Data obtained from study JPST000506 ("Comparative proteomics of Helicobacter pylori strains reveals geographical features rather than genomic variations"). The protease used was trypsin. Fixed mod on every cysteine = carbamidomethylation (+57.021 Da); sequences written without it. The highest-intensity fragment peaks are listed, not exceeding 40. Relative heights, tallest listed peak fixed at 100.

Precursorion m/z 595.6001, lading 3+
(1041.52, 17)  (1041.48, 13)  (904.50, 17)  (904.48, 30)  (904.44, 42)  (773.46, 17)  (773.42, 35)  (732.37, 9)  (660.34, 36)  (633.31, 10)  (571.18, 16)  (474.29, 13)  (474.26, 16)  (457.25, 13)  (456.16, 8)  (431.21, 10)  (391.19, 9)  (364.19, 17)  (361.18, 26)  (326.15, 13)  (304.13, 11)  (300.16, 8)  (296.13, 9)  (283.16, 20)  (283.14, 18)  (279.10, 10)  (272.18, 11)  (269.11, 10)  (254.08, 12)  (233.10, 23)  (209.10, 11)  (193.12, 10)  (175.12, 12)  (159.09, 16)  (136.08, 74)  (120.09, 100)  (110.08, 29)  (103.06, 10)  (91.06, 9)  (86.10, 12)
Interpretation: FYDCSAHMLWIGER
How sure: 99%
Modified residues: only the fixed ones
Error: -1.4 ppm
Matched intensity: 32%
Cleavages seen: 7 of 13
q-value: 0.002
Residues the ladder does not order: F1-A6, G12-E13
Peak identities:
159.09 → Imm-W
175.12 → y1
283.14 → a2
296.13 → int. SAH
361.18 → y3
431.21 → int. MLW
456.16 → int. CSAH
457.25 → y4-NH3
474.26 → y4
660.34 → y5
773.42 → y6
904.48 → y7
1041.52 → y8